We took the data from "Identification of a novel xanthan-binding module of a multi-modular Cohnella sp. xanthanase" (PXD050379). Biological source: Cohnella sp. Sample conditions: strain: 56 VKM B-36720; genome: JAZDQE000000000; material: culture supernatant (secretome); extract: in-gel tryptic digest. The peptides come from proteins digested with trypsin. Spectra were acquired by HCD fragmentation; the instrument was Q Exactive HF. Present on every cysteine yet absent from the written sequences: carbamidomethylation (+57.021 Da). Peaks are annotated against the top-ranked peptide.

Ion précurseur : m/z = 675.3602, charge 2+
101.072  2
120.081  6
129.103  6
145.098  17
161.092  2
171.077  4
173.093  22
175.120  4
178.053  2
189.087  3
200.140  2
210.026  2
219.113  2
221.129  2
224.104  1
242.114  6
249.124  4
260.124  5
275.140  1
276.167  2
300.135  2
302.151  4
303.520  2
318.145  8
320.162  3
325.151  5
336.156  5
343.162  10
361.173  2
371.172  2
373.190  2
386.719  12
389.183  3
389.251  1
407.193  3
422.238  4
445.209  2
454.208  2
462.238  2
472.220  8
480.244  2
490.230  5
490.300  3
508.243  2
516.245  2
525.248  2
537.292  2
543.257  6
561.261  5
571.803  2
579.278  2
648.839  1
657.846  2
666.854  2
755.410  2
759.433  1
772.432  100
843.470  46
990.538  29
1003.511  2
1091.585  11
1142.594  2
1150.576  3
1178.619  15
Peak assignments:
m/z 175.120: y_1 +R
m/z 759.433: y_7
m/z 1003.511: y_9 +DE
m/z 1150.576: y_10 +F
m/z 200.140: b_2 +AK
m/z 462.238: b_4 +FD
m/z 445.209: b_4-NH3
m/z 666.854: p-NH3(2+)
m/z 120.081: imm(F)
Best hit: AKFDESVEVAVR (confidence 0.90)
Modifications: none | Theoretical neutral mass: 1348.6987 Da | Error: +5.3 ppm | Share of listed intensity explained: 6% | Cleavages seen: 5 of 11 | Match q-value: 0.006 | Residues the ladder does not order: A1-K2, S6-V11